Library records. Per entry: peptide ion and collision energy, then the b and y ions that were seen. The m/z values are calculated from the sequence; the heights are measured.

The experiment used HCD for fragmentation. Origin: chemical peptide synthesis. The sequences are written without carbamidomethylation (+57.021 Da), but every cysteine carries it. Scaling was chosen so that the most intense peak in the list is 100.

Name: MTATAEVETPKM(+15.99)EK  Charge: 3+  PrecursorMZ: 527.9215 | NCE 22
233.095  26 <b2>
589.292  16 <y10^2>
639.816  26 <y11^2>
675.334  100 <y12^2>
725.858  63 <y13^2>

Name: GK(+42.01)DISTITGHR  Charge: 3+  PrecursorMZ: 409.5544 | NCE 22
175.119  7 <y1>
185.103  3 <y3^2>
228.134  34 <b2>
235.627  21 <y4^2>
292.169  9 <y5^2>
312.178  4 <y2>
342.693  6 <y6^2>
343.161  14 <b3>
369.199  32 <y3>
386.209  24 <y7^2>
429.732  3 <b8^2>
442.751  14 <y8^2>
456.245  9 <b4>
470.247  100 <y4>
500.265  95 <y9^2>
543.277  3 <b5>
583.331  19 <y5>
644.325  18 <b6>
684.379  10 <y6>
757.409  1 <b7>
771.411  28 <y7>

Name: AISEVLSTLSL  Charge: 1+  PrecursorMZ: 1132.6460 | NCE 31
185.128  11 <b2>
219.134  5 <y2>
272.160  12 <b3>
401.203  45 <b4>
500.271  100 <b5>
613.356  54 <b6>
700.388  7 <b7>
914.519  5 <b9>

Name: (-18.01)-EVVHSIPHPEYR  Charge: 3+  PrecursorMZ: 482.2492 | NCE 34
175.119  7 <y1>
211.108  1 <b2>
282.642  45 <y4^2>
310.176  10 <b3>
338.182  39 <y2>
351.172  7 <y5^2>
399.698  20 <y6^2>
441.235  4 <b8^2>
447.235  15 <b4>
456.240  1 <y7^2>
467.225  16 <y3>
499.756  4 <y8^2>
534.267  16 <b5>
554.283  2 <b10^2>
564.278  100 <y4>
568.286  6 <y9^2>
647.351  21 <b6>
701.337  5 <y5>
744.404  5 <b7>
798.389  19 <y6>
881.463  2 <b8>
911.473  2 <y7>
998.505  3 <y8>

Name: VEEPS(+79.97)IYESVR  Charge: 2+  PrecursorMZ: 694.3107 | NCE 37
175.119  38 <y1>
229.118  92 <b2>
274.187  7 <y2>
327.166  4 <y5^2>
358.161  8 <b3>
361.219  44 <y3>
490.262  43 <y4>
515.734  17 <y8^2>
653.325  100 <y5>
766.409  25 <y6>

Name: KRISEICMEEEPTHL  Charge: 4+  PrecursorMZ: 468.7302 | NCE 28
132.102  16 <y1>
234.134  37 <y4^2>
269.161  34 <y2>
285.203  1 <b2>
296.497  1 <b7^3>
307.685  1 <b5^2>
364.227  10 <b6^2>
370.208  14 <y3>
444.242  72 <b7^2>
467.261  100 <y4>
509.762  43 <b8^2>
574.284  45 <b9^2>
596.304  15 <y5>
614.362  7 <b5>
638.805  58 <b10^2>
703.326  5 <b11^2>
725.346  19 <y6>
727.446  8 <b6>
854.389  4 <y7>
887.477  4 <b7>
1018.517  2 <b8>
1147.560  1 <b9>

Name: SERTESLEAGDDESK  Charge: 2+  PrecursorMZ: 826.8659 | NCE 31
147.113  32 <y1>
217.082  5 <b2>
234.145  100 <y2>
363.187  32 <y3>
373.183  7 <b3>
478.214  53 <y4>
593.241  8 <y5>
603.273  29 <b5>
650.263  25 <y6>
690.305  7 <b6>
718.829  16 <y13^2>
721.300  45 <y7>
803.389  28 <b7>
850.342  18 <y8>
932.432  73 <b8>
1003.469  42 <b9>
1050.459  17 <y10>
1060.491  17 <b10>
1175.517  54 <b11>
1280.549  7 <y12>
1290.544  67 <b12>
1419.587  52 <b13>
1506.619  6 <b14>

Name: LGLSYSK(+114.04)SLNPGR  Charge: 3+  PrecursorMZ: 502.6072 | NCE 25
165.100  6 <y3^2>
171.113  24 <b2>
175.119  4 <y1>
222.122  3 <y4^2>
232.140  3 <y2>
284.197  10 <b3>
329.193  97 <y3>
371.229  8 <b4>
432.235  1 <b7^2>
443.236  97 <y4>
475.751  2 <b8^2>
486.765  30 <y8^2>
532.293  3 <b9^2>
534.292  5 <b5>
556.320  25 <y5>
568.296  44 <y9^2>
589.314  4 <b10^2>
611.812  78 <y10^2>
621.324  3 <b6>
643.352  54 <y6>
668.354  42 <y11^2>
696.865  100 <y12^2>
863.462  4 <b7>
885.490  6 <y7>
950.494  12 <b8>
972.522  13 <y8>
1063.578  3 <b9>
1135.585  2 <y9>
1177.621  2 <b10>
1222.617  1 <y10>